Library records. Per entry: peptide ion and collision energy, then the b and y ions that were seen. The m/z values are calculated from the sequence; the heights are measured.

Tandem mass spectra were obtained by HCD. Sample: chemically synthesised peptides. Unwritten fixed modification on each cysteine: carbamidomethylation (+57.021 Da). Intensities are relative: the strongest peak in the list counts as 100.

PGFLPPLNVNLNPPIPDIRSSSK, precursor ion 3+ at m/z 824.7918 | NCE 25
* 147.113(3%) [y1]
* 155.081(3%) [b2]
* 302.150(22%) [b3]
* 339.201(2%) [y6++]
* 415.234(31%) [b4]
* 445.241(3%) [y8++]
* 512.287(4%) [b5]
* 598.835(28%) [y11++]
* 889.474(4%) [y8]
* 981.044(8%) [y18++]
* 1029.571(100%) [y19++]
* 1049.578(3%) [b10]
* 1086.113(8%) [y20++]
* 1099.611(3%) [y10]
* 1159.647(3%) [y21++]
* 1188.158(6%) [y22++]
* 1196.663(10%) [y11]
* 1276.705(10%) [b12]
* 1310.706(2%) [y12]
* 1583.894(2%) [b15]

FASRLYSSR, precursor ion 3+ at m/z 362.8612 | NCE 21
* 219.113(4%) [b2]
* 349.183(4%) [y3]
* 434.735(65%) [y7++]
* 470.254(100%) [y8++]
* 512.246(2%) [y4]
* 625.330(1%) [y5]

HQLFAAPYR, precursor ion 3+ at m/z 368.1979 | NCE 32
* 175.119(46%) [y1]
* 218.121(30%) [y3++]
* 263.642(1%) [b4++]
* 266.125(48%) [b2]
* 338.182(33%) [y2]
* 379.209(42%) [b3]
* 435.235(100%) [y3]
* 506.272(20%) [y4]
* 526.277(26%) [b4]
* 577.309(17%) [y5]
* 597.314(20%) [b5]

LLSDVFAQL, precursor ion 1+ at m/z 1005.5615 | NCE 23
* 227.175(2%) [b2]
* 260.160(15%) [y2]
* 314.207(1%) [b3]
* 331.198(7%) [y3]
* 429.234(14%) [b4]
* 478.266(46%) [y4]
* 528.303(52%) [b5]
* 577.334(10%) [y5]
* 675.371(70%) [b6]
* 692.361(5%) [y6]
* 746.408(99%) [b7]
* 779.393(13%) [y7]
* 874.467(100%) [b8]
* 892.477(3%) [y8]

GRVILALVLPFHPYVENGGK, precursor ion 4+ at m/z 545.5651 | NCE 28
* 147.113(2%) [y1]
* 261.156(2%) [y3]
* 305.705(5%) [b6++]
* 362.247(9%) [b7++]
* 375.199(3%) [y4]
* 383.189(3%) [y10+++]
* 411.782(6%) [b8++]
* 415.540(8%) [y11+++]
* 426.282(6%) [b4]
* 432.217(5%) [y8++]
* 453.235(4%) [y12+++]
* 500.746(17%) [y9++]
* 504.241(2%) [y5]
* 539.366(12%) [b5]
* 574.280(3%) [y10++]
* 603.310(2%) [y6]
* 610.404(55%) [b6]
* 622.807(100%) [y11++]
* 679.349(60%) [y12++]
* 723.488(51%) [b7]
* 728.883(29%) [y13++]
* 766.373(2%) [y7]
* 785.425(8%) [y14++]
* 820.943(3%) [y15++]
* 822.556(30%) [b8]
* 863.426(37%) [y8]
* 935.640(2%) [b9]
* 1000.485(5%) [y9]
* 1244.606(5%) [y11]

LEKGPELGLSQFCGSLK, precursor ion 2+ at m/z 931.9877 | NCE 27
* 147.113(7%) [y1]
* 243.134(8%) [b2]
* 260.197(6%) [y2]
* 347.229(4%) [y3]
* 371.229(12%) [b3]
* 404.250(9%) [y4]
* 428.250(23%) [b4]
* 525.303(11%) [b5]
* 564.281(10%) [y5]
* 654.346(11%) [b6]
* 711.349(9%) [y6]
* 718.366(7%) [y13++]
* 746.877(7%) [y14++]
* 767.430(17%) [b7]
* 810.924(100%) [y15++]
* 824.451(3%) [b8]
* 839.408(8%) [y7]
* 858.935(4%) [b16++]
* 875.446(9%) [y16++]
* 926.440(25%) [y8]
* 937.535(9%) [b9]
* 1024.567(3%) [b10]
* 1039.524(8%) [y9]
* 1096.546(56%) [y10]
* 1152.626(3%) [b11]
* 1209.630(14%) [y11]
* 1299.694(5%) [b12]
* 1338.672(4%) [y12]
* 1435.725(32%) [y13]
* 1459.725(2%) [b13]
* 1492.746(54%) [y14]
* 1620.841(3%) [y15]

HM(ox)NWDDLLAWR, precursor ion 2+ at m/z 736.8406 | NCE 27
* 175.119(18%) [y1]
* 285.102(63%) [b2]
* 361.198(14%) [y2]
* 399.145(10%) [b3]
* 432.235(21%) [y3]
* 521.227(4%) [b8++]
* 545.319(12%) [y4]
* 585.224(6%) [b4]
* 658.404(44%) [y5]
* 668.311(22%) [y10++]
* 700.251(12%) [b5]
* 773.430(28%) [y6]
* 815.278(16%) [b6]
* 888.457(29%) [y7]
* 928.362(5%) [b7]
* 1041.446(7%) [b8]
* 1074.537(29%) [y8]
* 1112.483(9%) [b9]
* 1188.580(100%) [y9]
* 1298.562(3%) [b10]
* 1335.615(30%) [y10]

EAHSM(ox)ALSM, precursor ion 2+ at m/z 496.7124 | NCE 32
* 150.058(94%) [y1]
* 237.090(100%) [y2]
* 286.610(4%) [b5++]
* 322.129(6%) [b6++]
* 338.146(14%) [b3]
* 422.187(5%) [b8++]
* 425.178(10%) [b4]
* 432.191(2%) [y8++]
* 572.213(25%) [b5]
* 643.250(91%) [b6]
* 756.334(23%) [b7]
* 843.367(9%) [b8]

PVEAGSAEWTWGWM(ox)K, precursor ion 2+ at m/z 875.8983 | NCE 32
* 147.113(5%) [y1]
* 197.128(100%) [b2]
* 294.148(28%) [y2]
* 326.171(77%) [b3]
* 397.208(26%) [b4]
* 454.230(5%) [b5]
* 480.228(14%) [y3]
* 537.249(45%) [y4]
* 541.262(5%) [b6]
* 612.299(2%) [b7]
* 723.328(30%) [y5]
* 741.341(7%) [b8]
* 824.376(25%) [y6]
* 927.421(4%) [b9]
* 1010.455(21%) [y7]
* 1139.498(12%) [y8]
* 1210.535(11%) [y9]
* 1297.567(5%) [y10]
* 1354.589(16%) [y11]
* 1425.626(15%) [y12]
* 1554.668(14%) [y13]
* 1653.737(2%) [y14]

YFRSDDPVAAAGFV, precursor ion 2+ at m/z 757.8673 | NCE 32
* 118.086(6%) [y1]
* 265.155(46%) [y2]
* 322.176(7%) [y3]
* 393.213(5%) [y4]
* 441.193(28%) [b7++]
* 464.250(3%) [y5]
* 467.240(4%) [b3]
* 490.727(31%) [b8++]
* 526.246(60%) [b9++]
* 535.287(1%) [y6]
* 561.764(34%) [b10++]
* 597.283(7%) [b11++]
* 625.794(5%) [b12++]
* 669.299(12%) [b5]
* 676.336(2%) [y13++]
* 731.409(1%) [y8]
* 784.326(100%) [b6]
* 881.379(15%) [b7]
* 980.447(30%) [b8]
* 1051.484(35%) [b9]
* 1122.521(27%) [b10]
* 1193.559(18%) [b11]
* 1204.596(2%) [y12]
* 1250.580(57%) [b12]
* 1397.648(2%) [b13]

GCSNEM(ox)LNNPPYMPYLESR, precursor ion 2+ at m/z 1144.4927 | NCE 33
* 175.119(3%) [y1]
* 218.059(1%) [b2]
* 262.151(11%) [y2]
* 391.194(7%) [y3]
* 504.278(5%) [y4]
* 548.177(5%) [b5]
* 626.805(8%) [y10++]
* 695.212(3%) [b6]
* 764.394(57%) [y6]
* 808.296(4%) [b7]
* 895.434(20%) [y7]
* 922.339(4%) [b8]
* 1036.382(5%) [b9]
* 1058.498(6%) [y8]
* 1155.550(24%) [y9]
* 1252.603(100%) [y10]
* 1366.646(12%) [y11]
* 1480.689(7%) [y12]
* 1593.773(1%) [y13]

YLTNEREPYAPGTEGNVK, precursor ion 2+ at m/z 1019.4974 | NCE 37
* 147.113(43%) [y1]
* 246.181(23%) [y2]
* 277.155(21%) [b2]
* 360.224(11%) [y3]
* 378.202(5%) [b3]
* 417.246(38%) [y4]
* 546.288(14%) [y5]
* 619.296(6%) [b10++]
* 621.288(6%) [b5]
* 647.336(8%) [y6]
* 704.357(10%) [y7]
* 777.389(27%) [b6]
* 801.410(63%) [y8]
* 872.447(14%) [y9]
* 906.432(27%) [b7]
* 946.445(4%) [b17++]
* 1132.563(10%) [y11]
* 1166.548(33%) [b9]
* 1237.585(100%) [b10]
* 1391.659(6%) [b12]
* 1621.749(5%) [b14]
* 1792.814(10%) [b16]